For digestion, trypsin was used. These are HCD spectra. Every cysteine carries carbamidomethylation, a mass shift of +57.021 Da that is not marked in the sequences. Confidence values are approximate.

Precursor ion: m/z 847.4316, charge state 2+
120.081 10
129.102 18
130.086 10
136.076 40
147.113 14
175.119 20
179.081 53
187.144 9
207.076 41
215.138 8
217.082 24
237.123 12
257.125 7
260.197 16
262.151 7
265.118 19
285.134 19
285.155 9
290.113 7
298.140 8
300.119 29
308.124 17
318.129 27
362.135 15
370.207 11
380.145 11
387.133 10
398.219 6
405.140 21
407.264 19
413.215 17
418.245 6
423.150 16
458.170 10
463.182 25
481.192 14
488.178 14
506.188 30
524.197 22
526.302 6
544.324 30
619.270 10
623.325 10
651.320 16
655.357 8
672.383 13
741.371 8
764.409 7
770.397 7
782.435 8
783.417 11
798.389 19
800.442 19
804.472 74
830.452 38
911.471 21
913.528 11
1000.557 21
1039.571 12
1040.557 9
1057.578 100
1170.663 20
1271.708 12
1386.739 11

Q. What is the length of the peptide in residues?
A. A total of 14 residues.

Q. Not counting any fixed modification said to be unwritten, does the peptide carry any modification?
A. Yes. To be listed: carbamylation on the N-terminus.

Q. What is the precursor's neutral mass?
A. Computed: 1692.849 Da. Method: (m/z − 1.00728) × 2.

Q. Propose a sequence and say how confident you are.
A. (carb)-YTDTLGSIQQHFLK (0.99)

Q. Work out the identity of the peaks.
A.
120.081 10 immonium F
129.102 18 y1-H2O
130.086 10 y1-NH3
136.076 40 immonium Y
147.113 14 y1
175.119 20 none
179.081 53 a1
187.144 9 int(TL-CO)
207.076 41 b1
215.138 8 int(TL)
217.082 24 int(TD)
237.123 12 none
257.125 7 int(QQ)
260.197 16 y2
262.151 7 none
265.118 19 none
285.134 19 int(HF)
285.155 9 none
290.113 7 b2-H2O
298.140 8 none
300.119 29 int(TDT-H2O)
308.124 17 b2
318.129 27 int(TDT)
362.135 15 none
370.207 11 int(IQQ)
380.145 11 none
387.133 10 none
398.219 6 int(HFL)
405.140 21 b3-H2O
407.264 19 y3
413.215 17 none
418.245 6 none
423.150 16 b3
458.170 10 none
463.182 25 none
481.192 14 none
488.178 14 none
506.188 30 b4-H2O
524.197 22 b4
526.302 6 none
544.324 30 y4
619.270 10 b5-H2O
623.325 10 none
651.320 16 none
655.357 8 y5-NH3
672.383 13 y5
741.371 8 none
764.409 7 none
770.397 7 none
782.435 8 none
783.417 11 y6-NH3
798.389 19 none
800.442 19 y6
804.472 74 none
830.452 38 none
911.471 21 none
913.528 11 y7
1000.557 21 y8
1039.571 12 y9-H2O
1040.557 9 y9-NH3
1057.578 100 y9
1170.663 20 y10
1271.708 12 y11
1386.739 11 y12

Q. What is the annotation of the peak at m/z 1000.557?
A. m/z 1000.557 is y8: the last 8 residues (SIQQHFLK), charge 1+.